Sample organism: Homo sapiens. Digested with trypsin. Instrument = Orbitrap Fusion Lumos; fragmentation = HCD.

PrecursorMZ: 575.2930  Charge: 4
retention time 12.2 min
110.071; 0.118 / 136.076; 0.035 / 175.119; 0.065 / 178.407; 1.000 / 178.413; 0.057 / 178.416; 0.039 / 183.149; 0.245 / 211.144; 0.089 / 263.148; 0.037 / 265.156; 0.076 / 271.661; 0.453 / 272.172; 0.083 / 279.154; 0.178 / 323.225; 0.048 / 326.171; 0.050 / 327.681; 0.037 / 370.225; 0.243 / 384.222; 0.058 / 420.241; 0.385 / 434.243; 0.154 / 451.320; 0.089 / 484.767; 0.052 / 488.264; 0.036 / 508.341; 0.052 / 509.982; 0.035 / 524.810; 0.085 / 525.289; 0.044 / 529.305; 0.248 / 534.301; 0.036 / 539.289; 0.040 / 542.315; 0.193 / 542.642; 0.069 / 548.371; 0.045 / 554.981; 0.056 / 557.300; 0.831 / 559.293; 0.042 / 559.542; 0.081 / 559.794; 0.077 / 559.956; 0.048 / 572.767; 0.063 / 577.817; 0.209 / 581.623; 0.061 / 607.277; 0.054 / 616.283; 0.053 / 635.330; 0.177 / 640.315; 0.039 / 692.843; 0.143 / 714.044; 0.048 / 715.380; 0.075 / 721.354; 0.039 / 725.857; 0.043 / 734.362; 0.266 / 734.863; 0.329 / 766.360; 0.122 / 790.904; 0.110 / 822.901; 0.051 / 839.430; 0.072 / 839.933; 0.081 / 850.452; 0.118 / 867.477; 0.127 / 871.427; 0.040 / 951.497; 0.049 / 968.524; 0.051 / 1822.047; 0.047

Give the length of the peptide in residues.
It has 17 residues.

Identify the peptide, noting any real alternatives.
[+304.2071]-DHPLM[+15.9949]DDSVTPIDNRPR
Confidence in the match: confident, 99%

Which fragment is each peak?
imm. H 110.07 | y1 175.12 | int(PL-CO) 183.15 | int(PL) 211.14 | y4-NH3^2+ 263.15 | y4^2+ 271.66 | y2 272.17 | b2^2+ 279.15 | int(PID) 326.17 | b3^2+ 327.68 | b4^2+ 384.22 | b1 420.24 | y7^2+ 434.24 | y8^2+ 484.77 | y4-NH3 525.29 | a2 529.31 | y9^2+ 534.30 | b2-H2O 539.29 | y4 542.32 | b2 557.30 | parent-CH4SO^4+ 559.29 | parent-CH4SO^4+ M+1 559.54 | parent-CH4SO^4+ M+2 559.79 | b7^2+ 572.77 | y10^2+ 577.82 | b8-H2O^2+ 607.28 | b8^2+ 616.28 | y11^2+ 635.33 | y5-NH3 640.32 | y12^2+ 692.84 | y13-CH4SO^2+ 734.36 | y13-CH4SO^2+ M+1 734.86 | y13^2+ 766.36 | y14-CH4SO^2+ 790.90 | y14^2+ 822.90 | y15-CH4SO^2+ 839.43 | y15-CH4SO^2+ M+1 839.93 | y7-NH3 850.45 | y7 867.48 | y15^2+ 871.43 | y8-NH3 951.50 | y8 968.52

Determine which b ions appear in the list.
b1, b2, b3, b4, b7 and b8.